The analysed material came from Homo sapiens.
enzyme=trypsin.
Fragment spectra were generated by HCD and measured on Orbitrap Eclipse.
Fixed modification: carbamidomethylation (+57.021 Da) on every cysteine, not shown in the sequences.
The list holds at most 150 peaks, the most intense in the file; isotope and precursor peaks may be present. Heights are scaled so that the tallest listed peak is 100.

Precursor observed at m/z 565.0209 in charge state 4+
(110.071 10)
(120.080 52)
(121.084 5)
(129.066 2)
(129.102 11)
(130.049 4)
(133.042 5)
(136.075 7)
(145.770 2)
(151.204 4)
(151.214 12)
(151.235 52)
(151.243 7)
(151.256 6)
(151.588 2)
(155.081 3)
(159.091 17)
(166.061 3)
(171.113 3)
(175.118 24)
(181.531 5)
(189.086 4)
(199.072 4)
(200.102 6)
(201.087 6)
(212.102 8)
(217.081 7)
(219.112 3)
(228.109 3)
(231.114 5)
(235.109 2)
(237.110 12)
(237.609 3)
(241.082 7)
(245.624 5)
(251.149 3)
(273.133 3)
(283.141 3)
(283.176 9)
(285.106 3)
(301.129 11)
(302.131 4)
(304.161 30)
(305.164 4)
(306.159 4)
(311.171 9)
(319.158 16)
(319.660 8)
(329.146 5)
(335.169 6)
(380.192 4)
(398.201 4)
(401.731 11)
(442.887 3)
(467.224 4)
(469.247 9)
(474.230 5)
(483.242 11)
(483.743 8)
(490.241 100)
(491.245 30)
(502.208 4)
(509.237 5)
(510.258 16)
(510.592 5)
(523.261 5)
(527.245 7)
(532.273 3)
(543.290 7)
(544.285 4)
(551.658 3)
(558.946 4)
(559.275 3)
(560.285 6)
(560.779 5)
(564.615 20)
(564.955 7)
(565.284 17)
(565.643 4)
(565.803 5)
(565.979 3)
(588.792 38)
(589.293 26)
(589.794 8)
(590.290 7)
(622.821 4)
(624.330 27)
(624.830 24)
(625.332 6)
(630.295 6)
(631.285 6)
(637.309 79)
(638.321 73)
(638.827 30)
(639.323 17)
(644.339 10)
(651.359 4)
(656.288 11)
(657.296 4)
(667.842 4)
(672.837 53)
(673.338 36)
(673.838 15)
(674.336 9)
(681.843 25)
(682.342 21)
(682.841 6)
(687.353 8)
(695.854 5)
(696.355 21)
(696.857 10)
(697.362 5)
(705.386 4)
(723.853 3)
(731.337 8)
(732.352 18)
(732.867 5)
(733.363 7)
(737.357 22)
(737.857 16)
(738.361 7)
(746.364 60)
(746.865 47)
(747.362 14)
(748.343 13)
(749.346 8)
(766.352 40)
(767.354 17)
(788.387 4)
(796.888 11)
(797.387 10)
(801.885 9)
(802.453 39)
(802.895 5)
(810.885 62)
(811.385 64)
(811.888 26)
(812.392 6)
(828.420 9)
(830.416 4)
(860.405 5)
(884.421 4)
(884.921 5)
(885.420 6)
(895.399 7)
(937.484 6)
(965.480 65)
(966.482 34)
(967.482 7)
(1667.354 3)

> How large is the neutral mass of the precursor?
From (m/z − 1.00728) × 4 we get 2256.054 Da.

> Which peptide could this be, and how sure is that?
SARVETPSHPGGVSEEFWER 99%

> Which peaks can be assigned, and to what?
110.071 imm. H; 120.080 imm. F; 121.084 imm. F 13C; 155.081 internal PG; 159.091 imm. W; 175.118 y1; 189.086 internal SE-CO; 199.072 internal SE-H2O; 212.102 internal PGG; 217.081 internal SE; 237.110 y3-NH3^2+; 237.609 y3-NH3^2+ 13C; 245.624 y3^2+; 304.161 y2; 305.164 y2 13C; 311.171 internal PGGV; 319.158 y4^2+; 319.660 y4^2+ 13C; 398.201 internal PGGVS; 483.242 b9^2+; 483.743 b9^2+ 13C; 490.241 y3; 491.245 y3 13C; 523.261 b10-NH3^2+; 527.245 internal PGGVSE; 543.290 b5; 560.285 b11^2+; 588.792 b12^2+; 589.293 b12^2+ 13C; 589.794 b12^2+ 13C2; 590.290 b12^2+ 13C3; 637.309 y4; 638.321 b13^2+; 638.827 b13^2+ 13C; 644.339 b6; 672.837 b14-H2O^2+; 673.338 b14-H2O^2+ 13C; 673.838 b14-H2O^2+ 13C2; 674.336 b14-H2O^2+ 13C3; 681.843 b14^2+; 682.342 b14^2+ 13C; 682.841 b14^2+ 13C2; 737.357 b15-H2O^2+; 737.857 b15-H2O^2+ 13C; 738.361 b15-H2O^2+ 13C2; 746.364 b15^2+; 746.865 b15^2+ 13C; 747.362 b15^2+ 13C2; 748.343 y5-H2O; 749.346 y5-H2O 13C; 766.352 y5; 767.354 y5 13C; 801.885 b16-H2O^2+; 810.885 b16^2+; 811.385 b16^2+ 13C; 811.888 b16^2+ 13C2; 812.392 b16^2+ 13C3; 828.420 b8; 884.421 b17^2+; 884.921 b17^2+ 13C; 885.420 b17^2+ 13C2; 895.399 y6; 937.484 a9; 965.480 b9; 966.482 b9 13C; 967.482 b9 13C2

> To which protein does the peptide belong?
Pre-mRNA-splicing factor ATP-dependent RNA helicase PRP16 (DHX38, Q92620), residues 112 to 131.

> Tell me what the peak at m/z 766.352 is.
Peak m/z 766.352 -> y5: the last 5 residues (EFWER), charge 1+.

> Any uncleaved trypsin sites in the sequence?
1, namely after R3.